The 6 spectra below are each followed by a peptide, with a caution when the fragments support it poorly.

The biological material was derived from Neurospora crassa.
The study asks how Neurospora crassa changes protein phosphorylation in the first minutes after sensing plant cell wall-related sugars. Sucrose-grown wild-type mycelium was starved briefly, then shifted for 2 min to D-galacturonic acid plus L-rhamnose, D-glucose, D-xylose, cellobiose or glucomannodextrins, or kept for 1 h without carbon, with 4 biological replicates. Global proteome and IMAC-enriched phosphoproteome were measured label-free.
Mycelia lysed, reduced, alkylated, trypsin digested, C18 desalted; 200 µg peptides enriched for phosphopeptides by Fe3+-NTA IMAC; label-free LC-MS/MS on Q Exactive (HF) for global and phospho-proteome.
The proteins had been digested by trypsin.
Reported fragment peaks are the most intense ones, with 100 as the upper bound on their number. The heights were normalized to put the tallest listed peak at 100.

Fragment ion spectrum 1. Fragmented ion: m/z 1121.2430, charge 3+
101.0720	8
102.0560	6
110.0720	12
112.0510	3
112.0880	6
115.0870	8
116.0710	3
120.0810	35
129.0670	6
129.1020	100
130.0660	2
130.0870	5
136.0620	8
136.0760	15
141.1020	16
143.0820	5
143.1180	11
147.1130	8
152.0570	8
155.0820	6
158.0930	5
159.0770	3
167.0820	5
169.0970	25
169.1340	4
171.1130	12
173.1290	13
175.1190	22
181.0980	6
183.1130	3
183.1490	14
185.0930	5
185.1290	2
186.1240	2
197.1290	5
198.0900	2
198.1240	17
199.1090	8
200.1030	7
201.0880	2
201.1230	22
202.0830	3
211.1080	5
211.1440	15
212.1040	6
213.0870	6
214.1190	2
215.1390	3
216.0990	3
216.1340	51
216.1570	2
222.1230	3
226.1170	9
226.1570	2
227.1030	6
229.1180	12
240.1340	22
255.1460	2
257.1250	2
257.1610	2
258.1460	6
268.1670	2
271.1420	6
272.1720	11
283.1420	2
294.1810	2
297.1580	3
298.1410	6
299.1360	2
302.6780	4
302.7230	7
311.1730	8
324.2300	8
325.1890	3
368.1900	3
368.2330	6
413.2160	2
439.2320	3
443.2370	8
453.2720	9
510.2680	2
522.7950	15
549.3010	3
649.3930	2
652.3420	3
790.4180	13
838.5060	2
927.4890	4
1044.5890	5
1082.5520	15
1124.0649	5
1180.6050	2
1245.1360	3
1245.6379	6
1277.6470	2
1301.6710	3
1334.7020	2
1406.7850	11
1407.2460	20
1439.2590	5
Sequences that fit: {"GLSKPLLELM(+15.99)PTLGTDAFTFS(+79.97)PIRESTVSR picked at isotope +2": "more likely than not", "GLSKPLLELM(+15.99)PTLGTDAFT(+79.97)FSPIRESTVSR picked at isotope +2": "less likely"}
Localization is not certain.
Explained peaks (top candidate): 102.0560 [imm(E)] | 112.0880 [imm(R-NH3)] | 120.0810 [imm(F)] | 143.1180 [a2] | 158.0930 [y1-NH3] | 171.1130 [b2] | 175.1190 [y1] | 240.1340 [b3-H2O] | 258.1460 [b3] | 324.2300 [int. PLL] | 368.2330 [b4-H2O] | 453.2720 [int. PLLE] | 522.7950 [y9 2+] | 549.3010 [y5] | 790.4180 [y14-H3PO4 2+] | 838.5060 [b8] | 1044.5890 [y9] | 1082.5520 [y20-H3PO4 2+]

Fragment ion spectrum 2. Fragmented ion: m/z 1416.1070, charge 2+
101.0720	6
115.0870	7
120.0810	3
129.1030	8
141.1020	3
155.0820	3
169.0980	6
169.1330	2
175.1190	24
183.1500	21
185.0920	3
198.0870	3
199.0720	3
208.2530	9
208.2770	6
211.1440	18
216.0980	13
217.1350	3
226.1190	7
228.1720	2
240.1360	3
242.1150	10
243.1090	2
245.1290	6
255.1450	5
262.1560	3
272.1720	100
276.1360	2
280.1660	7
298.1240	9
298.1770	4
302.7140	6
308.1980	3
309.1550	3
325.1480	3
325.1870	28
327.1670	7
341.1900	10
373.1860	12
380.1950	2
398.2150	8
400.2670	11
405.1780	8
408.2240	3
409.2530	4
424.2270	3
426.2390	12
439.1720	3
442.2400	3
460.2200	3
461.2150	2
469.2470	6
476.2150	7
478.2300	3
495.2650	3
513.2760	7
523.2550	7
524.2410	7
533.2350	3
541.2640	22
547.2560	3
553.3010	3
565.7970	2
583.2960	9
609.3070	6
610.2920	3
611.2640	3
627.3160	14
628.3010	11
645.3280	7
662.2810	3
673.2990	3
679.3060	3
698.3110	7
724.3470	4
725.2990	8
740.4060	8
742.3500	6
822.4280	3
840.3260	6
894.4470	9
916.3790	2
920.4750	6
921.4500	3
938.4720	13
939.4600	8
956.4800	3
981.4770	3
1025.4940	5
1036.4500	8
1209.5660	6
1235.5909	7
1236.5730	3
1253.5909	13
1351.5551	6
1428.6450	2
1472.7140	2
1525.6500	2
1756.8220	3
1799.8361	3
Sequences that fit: {"MSPLNTDSSPFQSSPMSPVDNATS(+79.97)PR picked at isotope +1": "more likely than not", "MSPLN(+0.98)TDSSPFQSSPMSPVDNATS(+79.97)PR": "less likely"}
The extra dalton could be deamidation or an isotope peak.
Explained peaks (top candidate): 101.0720 [imm(Q)] | 120.0810 [imm(F)] | 175.1190 [y1] | 255.1450 [y2-NH3] | 272.1720 [y2] | 280.1660 [int. SPL-H2O] | 298.1240 [b3-H2O] | 298.1770 [int. SPL] | 325.1870 [int. PLN] | 341.1900 [y3-H3PO4] | 373.1860 [int. PFQ] | 439.1720 [y3] | 442.2400 [y4-H3PO4] | 460.2200 [int. SPFQ] | 513.2760 [y5-H3PO4] | 541.2640 [int. PLNTD] | 547.2560 [int. PFQSS] | 611.2640 [y5] | 627.3160 [y6-H3PO4] | 725.2990 [y6] | 742.3500 [y7-H3PO4] | 840.3260 [y7] | 916.3790 [b9-NH3] | 938.4720 [y9-H3PO4] | 1025.4940 [y10-H3PO4] | 1036.4500 [y9] | 1253.5909 [y12-H3PO4] | 1351.5551 [y12] | 1525.6500 [y14] | 1799.8361 [y17-H3PO4]

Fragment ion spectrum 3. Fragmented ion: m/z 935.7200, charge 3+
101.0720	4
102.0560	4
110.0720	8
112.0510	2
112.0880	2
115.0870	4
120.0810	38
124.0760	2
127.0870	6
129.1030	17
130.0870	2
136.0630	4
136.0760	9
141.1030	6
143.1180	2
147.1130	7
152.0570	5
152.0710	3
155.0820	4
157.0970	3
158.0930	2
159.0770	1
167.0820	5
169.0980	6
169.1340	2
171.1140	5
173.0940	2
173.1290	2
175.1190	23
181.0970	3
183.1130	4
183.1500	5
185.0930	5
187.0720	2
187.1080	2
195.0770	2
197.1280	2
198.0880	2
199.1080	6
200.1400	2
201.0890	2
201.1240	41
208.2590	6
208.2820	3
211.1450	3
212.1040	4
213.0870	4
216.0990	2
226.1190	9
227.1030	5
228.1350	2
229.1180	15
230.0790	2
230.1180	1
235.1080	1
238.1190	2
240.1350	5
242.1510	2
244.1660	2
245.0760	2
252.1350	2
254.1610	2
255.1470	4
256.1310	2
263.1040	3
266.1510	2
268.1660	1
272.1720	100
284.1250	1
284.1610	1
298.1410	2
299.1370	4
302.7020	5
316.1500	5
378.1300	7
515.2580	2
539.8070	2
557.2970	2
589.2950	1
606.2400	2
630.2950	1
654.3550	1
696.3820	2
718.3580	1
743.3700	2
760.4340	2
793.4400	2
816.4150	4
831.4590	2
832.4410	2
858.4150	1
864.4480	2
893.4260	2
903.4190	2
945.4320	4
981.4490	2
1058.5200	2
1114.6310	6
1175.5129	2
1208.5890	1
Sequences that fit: {"DLFDDIS(+79.97)ENEDEDKLSDLDAGDPR picked at isotope +2": "more likely than not", "DLFDDIS(+79.97)EN(+0.98)EDEDKLSDLDAGDPR picked at isotope +1": "less likely"}
The extra dalton could be deamidation or an isotope peak.
Explained peaks (top candidate): 102.0560 [imm(E)] | 112.0880 [imm(R-NH3)] | 120.0810 [imm(F)] | 158.0930 [y1-NH3] | 159.0770 [int. DA-CO] | 175.1190 [y1] | 185.0930 [int. DP-CO] | 187.0720 [int. DA] | 201.1240 [a2] | 213.0870 [int. DP] | 229.1180 [b2] | 235.1080 [int. FD-CO] | 245.0760 [int. ED] | 254.1610 [y2-H2O] | 255.1470 [y2-NH3] | 263.1040 [int. FD] | 272.1720 [y2] | 298.1410 [int. LSD-H2O] | 316.1500 [int. LSD] | 378.1300 [int. FDD] | 515.2580 [y5] | 606.2400 [b5] | 630.2950 [y6] | 743.3700 [y7] | 945.4320 [y9] | 1058.5200 [y10]

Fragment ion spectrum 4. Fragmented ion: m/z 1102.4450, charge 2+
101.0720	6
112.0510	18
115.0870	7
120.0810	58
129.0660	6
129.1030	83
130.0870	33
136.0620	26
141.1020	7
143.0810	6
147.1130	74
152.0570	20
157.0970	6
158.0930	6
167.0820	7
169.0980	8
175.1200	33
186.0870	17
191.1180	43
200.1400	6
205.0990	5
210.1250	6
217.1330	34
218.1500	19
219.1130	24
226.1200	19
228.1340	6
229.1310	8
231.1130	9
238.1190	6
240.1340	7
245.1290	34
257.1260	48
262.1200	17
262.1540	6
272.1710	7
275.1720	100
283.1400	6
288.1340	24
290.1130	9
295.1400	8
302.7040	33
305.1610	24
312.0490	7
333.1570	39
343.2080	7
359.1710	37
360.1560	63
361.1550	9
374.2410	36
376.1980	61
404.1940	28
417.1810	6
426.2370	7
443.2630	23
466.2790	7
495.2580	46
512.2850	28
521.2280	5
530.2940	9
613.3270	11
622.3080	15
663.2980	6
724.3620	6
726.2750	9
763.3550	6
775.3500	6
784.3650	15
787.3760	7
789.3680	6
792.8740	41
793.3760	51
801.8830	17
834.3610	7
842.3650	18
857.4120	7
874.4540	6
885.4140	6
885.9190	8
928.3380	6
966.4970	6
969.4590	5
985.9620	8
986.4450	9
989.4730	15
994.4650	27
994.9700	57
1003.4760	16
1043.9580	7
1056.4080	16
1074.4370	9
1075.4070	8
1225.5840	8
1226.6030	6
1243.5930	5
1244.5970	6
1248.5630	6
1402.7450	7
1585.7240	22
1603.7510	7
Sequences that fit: {"AFGGAPFDGSDRS(+79.97)QTSS(+79.97)VGAK picked at isotope +2": "less likely", "AFGGAPFDGS(+79.97)DRSQTSS(+79.97)VGAK picked at isotope +2": "less likely", "AFGGAPFDGSDRSQT(+79.97)SS(+79.97)VGAK picked at isotope +2": "less likely", "AFGGAPFDGSDRS(+79.97)QTS(+79.97)SVGAK picked at isotope +2": "less likely"}
Localization is not certain.
Explained peaks (top candidate): 101.0720 [imm(Q)] | 120.0810 [imm(F)] | 129.1030 [y1-H2O] | 130.0870 [y1-NH3] | 147.1130 [y1] | 186.0870 [int. GGA] | 191.1180 [a2] | 200.1400 [y2-H2O] | 218.1500 [y2] | 219.1130 [b2] | 226.1200 [int. GAP] | 228.1340 [int. VGA] | 262.1200 [int. FGG] | 275.1720 [y3] | 283.1400 [int. GGAP] | 305.1610 [a4] | 333.1570 [b4] | 359.1710 [int. SDR] | 360.1560 [int. PFD] | 374.2410 [y4] | 376.1980 [a5] | 404.1940 [b5] | 417.1810 [int. PFDG] | 443.2630 [y5-H3PO4] | 530.2940 [y6-H3PO4]

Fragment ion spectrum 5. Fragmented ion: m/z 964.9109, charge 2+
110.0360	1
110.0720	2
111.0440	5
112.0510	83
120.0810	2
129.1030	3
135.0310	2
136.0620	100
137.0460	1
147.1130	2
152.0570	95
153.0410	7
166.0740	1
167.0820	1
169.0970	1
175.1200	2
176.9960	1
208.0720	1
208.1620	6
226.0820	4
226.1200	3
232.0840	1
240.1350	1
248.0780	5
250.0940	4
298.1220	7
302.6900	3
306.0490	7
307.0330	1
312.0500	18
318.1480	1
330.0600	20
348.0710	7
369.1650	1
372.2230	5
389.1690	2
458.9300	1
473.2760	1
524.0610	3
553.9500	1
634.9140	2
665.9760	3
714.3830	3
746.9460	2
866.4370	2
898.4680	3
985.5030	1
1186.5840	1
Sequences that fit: {"S(+79.97)TSPMASSNSPSPSGTPQK picked at isotope +1": "less likely", "STS(+79.97)PMASSNSPSPSGTPQK picked at isotope +1": "less likely", "STSPMAS(+79.97)SNSPSPSGTPQK picked at isotope +1": "less likely", "ST(+79.97)SPMASSNSPSPSGTPQK picked at isotope +1": "less likely"}
Localization is not certain.
Explained peaks (top candidate): 129.1030 [y1-H2O] | 147.1130 [y1] | 372.2230 [y3] | 473.2760 [y4] | 714.3830 [y7] | 898.4680 [y9] | 985.5030 [y10] | 1186.5840 [y12]

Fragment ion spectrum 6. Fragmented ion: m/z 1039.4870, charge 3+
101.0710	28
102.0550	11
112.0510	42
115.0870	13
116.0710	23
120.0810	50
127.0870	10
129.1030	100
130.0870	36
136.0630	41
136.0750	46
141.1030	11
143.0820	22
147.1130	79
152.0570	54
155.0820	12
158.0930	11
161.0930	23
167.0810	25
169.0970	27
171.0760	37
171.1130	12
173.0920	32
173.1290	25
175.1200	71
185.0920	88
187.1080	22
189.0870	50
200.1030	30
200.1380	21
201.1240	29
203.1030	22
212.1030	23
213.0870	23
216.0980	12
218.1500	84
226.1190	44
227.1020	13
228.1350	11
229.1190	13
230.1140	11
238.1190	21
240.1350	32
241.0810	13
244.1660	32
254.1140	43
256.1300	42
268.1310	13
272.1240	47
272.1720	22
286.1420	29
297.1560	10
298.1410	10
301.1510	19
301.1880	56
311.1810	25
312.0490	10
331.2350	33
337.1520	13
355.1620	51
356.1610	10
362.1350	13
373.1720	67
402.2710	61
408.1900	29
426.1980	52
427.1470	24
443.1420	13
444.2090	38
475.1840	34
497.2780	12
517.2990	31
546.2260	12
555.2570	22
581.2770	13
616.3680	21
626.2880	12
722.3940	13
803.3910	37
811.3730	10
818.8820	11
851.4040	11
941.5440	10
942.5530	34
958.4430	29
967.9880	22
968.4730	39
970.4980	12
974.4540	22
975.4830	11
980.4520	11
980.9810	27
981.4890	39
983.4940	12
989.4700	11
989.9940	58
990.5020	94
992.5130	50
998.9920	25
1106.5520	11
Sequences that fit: {"STTTAQTDDLPGRPTSNSSQST(+79.97)SVVDAIAK picked at isotope +1": "less likely", "STTTAQTDDLPGRPTSNSSQS(+79.97)TSVVDAIAK picked at isotope +1": "less likely", "STTTAQTDDLPGRPTSNSSQSTS(+79.97)VVDAIAK picked at isotope +1": "less likely", "STTTAQTDDLPGRPTSNSS(+79.97)QSTSVVDAIAK picked at isotope +1": "less likely"}
Localization is not certain.
Explained peaks (top candidate): 101.0710 [imm(Q)] | 129.1030 [y1-H2O] | 130.0870 [y1-NH3] | 147.1130 [y1] | 161.0930 [a2] | 171.0760 [b2-H2O] | 189.0870 [b2] | 200.1380 [y2-H2O] | 201.1240 [y2-NH3] | 218.1500 [y2] | 268.1310 [int. PTS-H2O] | 272.1240 [b3-H2O] | 286.1420 [int. PTS] | 301.1510 [int. TAQ] | 311.1810 [int. PGR] | 331.2350 [y3] | 373.1720 [b4-H2O] | 402.2710 [y4] | 444.2090 [b5-H2O] | 517.2990 [y5] | 616.3680 [y6] | 992.5130 [y20-H3PO4 2+]